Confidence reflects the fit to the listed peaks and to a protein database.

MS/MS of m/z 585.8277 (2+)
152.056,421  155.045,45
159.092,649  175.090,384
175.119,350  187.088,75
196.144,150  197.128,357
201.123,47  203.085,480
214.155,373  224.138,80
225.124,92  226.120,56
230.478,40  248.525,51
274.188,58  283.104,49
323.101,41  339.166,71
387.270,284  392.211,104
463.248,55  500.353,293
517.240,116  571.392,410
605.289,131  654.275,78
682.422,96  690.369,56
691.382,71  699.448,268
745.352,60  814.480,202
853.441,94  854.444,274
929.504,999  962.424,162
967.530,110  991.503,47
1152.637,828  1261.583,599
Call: QIDDQALLVR
Estimated probability: 99%
PTMs: none | Monoisotopic mass: 1169.6404 Da | Error: +0.4 ppm | Bonds covered: 8 of 9 | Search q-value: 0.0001 | Protein: glutamate--tRNA ligase (ears-1, Q23315) | Taxon: Caenorhabditis elegans | Residues the ladder does not order: Q1-I2
Labelled peaks:
152.056,421 [none]  155.045,45 [none]
159.092,649 [none]  175.090,384 [none]
175.119,350 [y(1)]  187.088,75 [none]
196.144,150 [none]  197.128,357 [none]
201.123,47 [none]  203.085,480 [none]
214.155,373 [a(2)]  224.138,80 [b(2)-H2O]
225.124,92 [b(2)-NH3]  226.120,56 [none]
230.478,40 [none]  248.525,51 [none]
274.188,58 [y(2)]  283.104,49 [none]
323.101,41 [none]  339.166,71 [b(3)-H2O]
387.270,284 [y(3)]  392.211,104 [none]
463.248,55 [none]  500.353,293 [y(4)]
517.240,116 [none]  571.392,410 [y(5)]
605.289,131 [none]  654.275,78 [b(6)-NH3]
682.422,96 [y(6)-NH3]  690.369,56 [none]
691.382,71 [none]  699.448,268 [y(6)]
745.352,60 [none]  814.480,202 [y(7)]
853.441,94 [none]  854.444,274 [none]
929.504,999 [y(8)]  962.424,162 [none]
967.530,110 [none]  991.503,47 [none]
1152.637,828 [none]  1261.583,599 [none]

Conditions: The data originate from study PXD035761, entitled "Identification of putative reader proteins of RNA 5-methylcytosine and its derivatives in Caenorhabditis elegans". Biological source: Caenorhabditis elegans. The sample: material: whole worm lysate, RNA bait pulldown; time: gravid adult; medium: NGM plates with E. coli HB101. Digested with trypsin. The spectra were recorded on Q Exactive. The software merged each recognised isotope cluster into one peak at charge 1.